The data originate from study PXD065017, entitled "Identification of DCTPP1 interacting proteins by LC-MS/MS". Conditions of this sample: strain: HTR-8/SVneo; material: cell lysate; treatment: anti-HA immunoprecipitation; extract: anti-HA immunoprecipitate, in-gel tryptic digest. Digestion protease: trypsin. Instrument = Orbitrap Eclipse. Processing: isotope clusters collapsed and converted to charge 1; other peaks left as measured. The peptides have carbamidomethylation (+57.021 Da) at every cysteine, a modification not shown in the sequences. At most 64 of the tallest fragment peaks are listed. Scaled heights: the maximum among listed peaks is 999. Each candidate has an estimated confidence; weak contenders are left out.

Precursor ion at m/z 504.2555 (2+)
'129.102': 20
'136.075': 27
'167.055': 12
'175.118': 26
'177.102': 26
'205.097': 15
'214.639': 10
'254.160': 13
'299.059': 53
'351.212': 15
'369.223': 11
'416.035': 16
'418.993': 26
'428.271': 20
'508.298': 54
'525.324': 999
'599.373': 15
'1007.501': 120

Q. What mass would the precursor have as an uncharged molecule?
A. Applying (m/z − 1.00728) × 2 yields 1006.496 Da.

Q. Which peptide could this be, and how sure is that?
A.
- GFYDPPRR - 99%

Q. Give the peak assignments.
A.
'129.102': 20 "n/a"
'136.075': 27 "imm Y"
'167.055': 12 "n/a"
'175.118': 26 "y1"
'177.102': 26 "a2"
'205.097': 15 "b2"
'214.639': 10 "n/a"
'254.160': 13 "int PR"
'299.059': 53 "n/a"
'351.212': 15 "int PPR"
'369.223': 11 "n/a"
'416.035': 16 "n/a"
'418.993': 26 "n/a"
'428.271': 20 "y3"
'508.298': 54 "y4-NH3"
'525.324': 999 "y4"
'599.373': 15 "n/a"
'1007.501': 120 "p"

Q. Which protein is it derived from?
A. Heterogeneous nuclear ribonucleoprotein H3 (HNRNPH3, P31942), residues 98 to 105.

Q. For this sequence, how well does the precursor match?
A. The theoretical m/z is 504.2565, which gives an error of -2.0 ppm.